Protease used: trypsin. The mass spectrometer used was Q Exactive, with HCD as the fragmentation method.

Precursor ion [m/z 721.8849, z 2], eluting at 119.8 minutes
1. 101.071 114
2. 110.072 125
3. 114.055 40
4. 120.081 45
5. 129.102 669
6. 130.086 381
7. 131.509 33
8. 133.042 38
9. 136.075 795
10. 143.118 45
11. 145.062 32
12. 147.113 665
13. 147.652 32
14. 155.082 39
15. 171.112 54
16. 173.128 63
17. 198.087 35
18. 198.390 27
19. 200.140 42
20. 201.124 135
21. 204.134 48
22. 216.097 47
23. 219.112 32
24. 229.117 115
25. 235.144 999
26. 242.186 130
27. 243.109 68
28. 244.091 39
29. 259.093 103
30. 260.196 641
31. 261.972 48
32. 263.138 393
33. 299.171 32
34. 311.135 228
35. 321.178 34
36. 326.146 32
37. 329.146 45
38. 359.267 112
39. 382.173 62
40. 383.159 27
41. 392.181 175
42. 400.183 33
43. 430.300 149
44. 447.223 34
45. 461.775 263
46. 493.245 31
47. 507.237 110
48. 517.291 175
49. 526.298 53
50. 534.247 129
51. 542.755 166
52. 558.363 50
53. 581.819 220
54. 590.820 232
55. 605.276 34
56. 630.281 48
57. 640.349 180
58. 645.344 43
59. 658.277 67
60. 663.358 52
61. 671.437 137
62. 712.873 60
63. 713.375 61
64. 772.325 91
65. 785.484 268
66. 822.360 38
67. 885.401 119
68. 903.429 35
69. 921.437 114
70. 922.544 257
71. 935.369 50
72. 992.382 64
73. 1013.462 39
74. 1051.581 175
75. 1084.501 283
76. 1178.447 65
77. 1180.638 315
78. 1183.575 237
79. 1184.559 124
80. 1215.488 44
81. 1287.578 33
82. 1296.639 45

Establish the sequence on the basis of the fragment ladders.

The 2+ precursor ion, m/z 721.8849, has neutral mass 1441.755 Da.

From the C-terminus, the y series, with water plus one proton (19.018) as its origin:
y1 147.113: +128.095 = K
y2 260.196: +113.083 = L/I
y3 359.267: +99.071 = V
y4 430.300: +71.033 = A
y5 558.363: +128.063 = Q
y6 671.437: +113.074 = L/I
y7 785.484: +114.047 = N
y8 922.544: +137.060 = H
y9 1051.581: +129.037 = E
y10 1180.638: +129.057 = E
Last y ion to MH+: 262.12 = a mass that would fit V + Y

For the b series, read from the N-terminus and start from a proton (1.007):
b2 263.138: +262.131 = a mass that would fit V + Y
b3 392.181: +129.043 = E
b5 658.277: +266.096 = a mass that would fit E + H
b6 772.325: +114.048 = N
b7 885.401: +113.076 = L/I
b8 1013.462: +128.061 = Q
b9 1084.501: +71.039 = A
b10 1183.575: +99.074 = V
Beyond the last b ion, up to the whole peptide (MH+, less water): 241.18 = a mass that would fit K + L/I

Partial sequence: {262.131}EEHNLQAVLK. L = Leu or Ile.

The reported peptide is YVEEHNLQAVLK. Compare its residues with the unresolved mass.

The gap of 262.131 is YV, calculated 262.132.
Peptide mass: 1441.757 Da (calculated).

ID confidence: 0.99
Assignments:
147.113  y1
260.196  y2
359.267  y3
430.300  y4
558.363  y5
671.437  y6
785.484  y7
922.544  y8
461.775  y8(2+)
1051.581  y9
526.298  y9(2+)
1180.638  y10
590.820  y10(2+)
640.349  y11(2+)
263.138  b2
392.181  b3
658.277  b5
772.325  b6
885.401  b7
1013.462  b8
507.237  b8(2+)
1084.501  b9
542.755  b9(2+)
1183.575  b10
1296.639  b11
129.102  y1-H2O
130.086  y1-NH3
242.186  y2-H2O
517.291  y9-H2O(2+)
581.819  y10-H2O(2+)
534.247  b9-NH3(2+)
235.144  a2
712.873  parent-H2O(2+)
713.375  parent-NH3(2+)
143.118  int. AV-CO
171.112  int. AV
201.124  int. VE-CO
229.117  int. VE
259.093  int. EE
299.171  int. QAV
101.071  immonium Q
110.072  immonium H
136.075  immonium Y